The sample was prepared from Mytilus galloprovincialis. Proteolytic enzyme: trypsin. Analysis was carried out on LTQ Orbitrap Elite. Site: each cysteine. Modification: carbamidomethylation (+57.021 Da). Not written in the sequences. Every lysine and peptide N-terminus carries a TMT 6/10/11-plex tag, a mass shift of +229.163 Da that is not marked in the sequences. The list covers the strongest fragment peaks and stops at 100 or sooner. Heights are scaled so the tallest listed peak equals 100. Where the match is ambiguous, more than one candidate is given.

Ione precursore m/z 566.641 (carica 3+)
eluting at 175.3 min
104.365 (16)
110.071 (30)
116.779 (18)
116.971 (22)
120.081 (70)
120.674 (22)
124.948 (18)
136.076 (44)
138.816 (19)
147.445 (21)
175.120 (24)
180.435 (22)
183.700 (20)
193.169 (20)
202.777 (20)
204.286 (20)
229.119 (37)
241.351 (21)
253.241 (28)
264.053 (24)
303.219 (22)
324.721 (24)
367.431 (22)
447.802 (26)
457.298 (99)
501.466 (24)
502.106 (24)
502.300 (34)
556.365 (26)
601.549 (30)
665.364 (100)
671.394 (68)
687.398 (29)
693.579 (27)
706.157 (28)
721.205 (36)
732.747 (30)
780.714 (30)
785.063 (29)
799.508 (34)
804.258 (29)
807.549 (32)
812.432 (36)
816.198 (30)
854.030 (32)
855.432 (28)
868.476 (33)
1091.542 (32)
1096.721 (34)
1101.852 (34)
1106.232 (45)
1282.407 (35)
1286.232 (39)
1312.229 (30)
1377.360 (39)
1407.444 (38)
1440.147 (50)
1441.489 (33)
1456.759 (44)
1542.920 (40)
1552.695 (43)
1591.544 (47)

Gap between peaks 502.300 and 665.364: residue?
The distance between the peaks is 163.064, which fits the residue mass of tyrosine (Y), 163.063.

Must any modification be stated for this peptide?
The answer is no.

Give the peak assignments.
{"y1": 175.120, "y4": 502.300, "y5": 665.364, "y6": 812.432, "b2": 457.298, "b3": 556.365, "b4": 671.394, "b6-18": 868.476, "F immonium": 120.081, "Y immonium": 136.076}

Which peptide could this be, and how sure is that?
LNVDQSFYDLVR - confident